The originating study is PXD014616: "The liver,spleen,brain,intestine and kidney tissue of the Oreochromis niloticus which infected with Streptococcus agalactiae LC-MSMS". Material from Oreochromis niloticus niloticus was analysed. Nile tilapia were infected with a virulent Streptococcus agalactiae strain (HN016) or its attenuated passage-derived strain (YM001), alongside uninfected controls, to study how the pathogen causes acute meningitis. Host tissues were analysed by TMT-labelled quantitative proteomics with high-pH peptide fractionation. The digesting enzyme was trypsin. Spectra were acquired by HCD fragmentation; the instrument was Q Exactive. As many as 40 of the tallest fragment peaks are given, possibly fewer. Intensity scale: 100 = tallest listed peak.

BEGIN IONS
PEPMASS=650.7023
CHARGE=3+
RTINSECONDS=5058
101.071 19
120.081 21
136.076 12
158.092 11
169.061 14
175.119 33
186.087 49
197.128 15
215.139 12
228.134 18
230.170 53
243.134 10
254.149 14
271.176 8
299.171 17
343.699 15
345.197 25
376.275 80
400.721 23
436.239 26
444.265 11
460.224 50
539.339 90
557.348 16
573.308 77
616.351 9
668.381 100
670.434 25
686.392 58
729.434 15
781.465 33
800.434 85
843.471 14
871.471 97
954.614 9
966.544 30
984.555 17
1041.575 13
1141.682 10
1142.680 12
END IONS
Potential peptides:
  (tmt)-DDILNAIGQIEYK(tmt): 99%
Formula: C82[13C]8H146N18[15N]2O27 | Calculated monoisotopic mass: 1949.0875 Da | Share of listed intensity explained: 78% | Backbone bonds with an ion: 12 of 12 | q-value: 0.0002 | From protein: Collagen type VI alpha 3 chain (COL6A3, A0A669BIT2) | Residues: 1721-1733 | Neutral mass: 1949.085 Da | Order not shown by the fragments: none
Assigned peaks:
- 101.071: Q immonium
- 136.076: Y immonium
- 158.092: internal NA-CO
- 186.087: internal NA
- 215.139: internal IE-CO
- 228.134: internal LN
- 230.170: tag ion
- 243.134: internal IE
- 299.171: internal LNA
- 345.197: b(1)
- 376.275: y(1)
- 460.224: b(2)
- 539.339: y(2)
- 573.308: b(3)
- 668.381: y(3)
- 686.392: b(4)
- 781.465: y(4)
- 800.434: b(5)
- 843.471: a(6)
- 871.471: b(6)
- 966.544: y(6)
- 984.555: b(7)
- 1041.575: b(8)